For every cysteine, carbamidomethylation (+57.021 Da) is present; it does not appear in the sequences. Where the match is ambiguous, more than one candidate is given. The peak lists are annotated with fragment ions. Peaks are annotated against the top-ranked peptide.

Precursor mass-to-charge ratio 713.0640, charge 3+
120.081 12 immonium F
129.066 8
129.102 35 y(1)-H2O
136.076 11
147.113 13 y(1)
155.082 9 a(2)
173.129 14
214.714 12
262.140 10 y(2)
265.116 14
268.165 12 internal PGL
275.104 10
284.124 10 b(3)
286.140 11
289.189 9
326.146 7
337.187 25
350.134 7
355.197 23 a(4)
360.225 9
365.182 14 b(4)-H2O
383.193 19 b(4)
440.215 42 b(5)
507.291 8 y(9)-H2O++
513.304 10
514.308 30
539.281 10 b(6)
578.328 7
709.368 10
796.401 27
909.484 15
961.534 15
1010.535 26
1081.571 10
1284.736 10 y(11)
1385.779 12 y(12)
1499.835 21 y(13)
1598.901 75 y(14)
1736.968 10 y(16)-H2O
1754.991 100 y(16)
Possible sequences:
1) [Gln->pyro-Glu]-QATVGVVNTPRPGLFNLKDK 90%
Formula: C96H157N27O28
Intensity explained: 61%
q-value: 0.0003
Protein match: ACB domain-containing protein (LOC100830841, I1I1B4)
Protein's organism: Brachypodium distachyon
Measured neutral mass: 2136.170 Da

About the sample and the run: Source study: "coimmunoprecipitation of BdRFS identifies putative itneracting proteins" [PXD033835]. Derived from Brachypodium distachyon. Recorded for this sample: material: leaf; health: healthy; extract: co-immunoprecipitation eluate, in-gel trypsin digest. enzyme=trypsin. Instrument = Q Exactive HF. The software merged each recognised isotope cluster into one peak at charge 1.